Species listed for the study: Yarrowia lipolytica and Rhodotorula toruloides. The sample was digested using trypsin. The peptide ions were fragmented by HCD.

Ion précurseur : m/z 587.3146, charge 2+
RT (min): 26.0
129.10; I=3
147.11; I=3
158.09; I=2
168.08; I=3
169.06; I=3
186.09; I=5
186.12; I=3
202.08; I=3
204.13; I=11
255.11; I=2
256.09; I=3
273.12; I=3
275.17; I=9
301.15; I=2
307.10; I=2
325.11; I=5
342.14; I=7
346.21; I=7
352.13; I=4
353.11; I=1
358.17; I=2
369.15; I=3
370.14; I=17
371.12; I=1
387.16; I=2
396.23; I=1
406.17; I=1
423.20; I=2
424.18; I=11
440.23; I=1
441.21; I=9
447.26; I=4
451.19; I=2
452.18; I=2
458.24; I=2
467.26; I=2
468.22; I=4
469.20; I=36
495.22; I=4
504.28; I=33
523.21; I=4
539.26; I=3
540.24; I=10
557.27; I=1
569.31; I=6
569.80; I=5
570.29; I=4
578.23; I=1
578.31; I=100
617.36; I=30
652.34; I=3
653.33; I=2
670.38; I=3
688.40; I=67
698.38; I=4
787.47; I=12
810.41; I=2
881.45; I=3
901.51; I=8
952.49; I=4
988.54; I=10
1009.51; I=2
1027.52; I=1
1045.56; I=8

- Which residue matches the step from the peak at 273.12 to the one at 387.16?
  Observed difference: 114.04. Matching residue: asparagine (N). Residue mass: 114.04.

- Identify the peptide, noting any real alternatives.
  QGSNVALGTAAGK
Assignment confidence: 99%

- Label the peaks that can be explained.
  y1-18	129.10
y1	147.11
a2	158.09
b2-18	168.08
b2-17	169.06
b2	186.09
y2-18	186.12
SN internal	202.08
y2	204.13
b3-18	255.11
b3-17	256.09
b3	273.12
y3	275.17
SNV internal	301.15
y4	346.21
GSNV internal	358.17
b4-18	369.15
b4-17	370.14
b4	387.16
y5	447.26
b5-18	468.22
b5-17	469.20
y6	504.28
b6-18	539.26
b6-17	540.24
b6	557.27
parent-18^2	578.31
y7	617.36
b7-18	652.34
b7-17	653.33
y8	688.40
y9	787.47
b9-18	810.41
b10-18	881.45
y10	901.51
b11-18	952.49
y11	988.54
b12-18	1009.51
b12	1027.52
y12	1045.56

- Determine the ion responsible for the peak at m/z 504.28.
  The signal at m/z 504.28 is annotated y6: the last 6 residues (GTAAGK), charge 1+.

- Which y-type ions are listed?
  y1, y2, y3, y4, y5, y6, y7, y8, y9, y10, y11 and y12.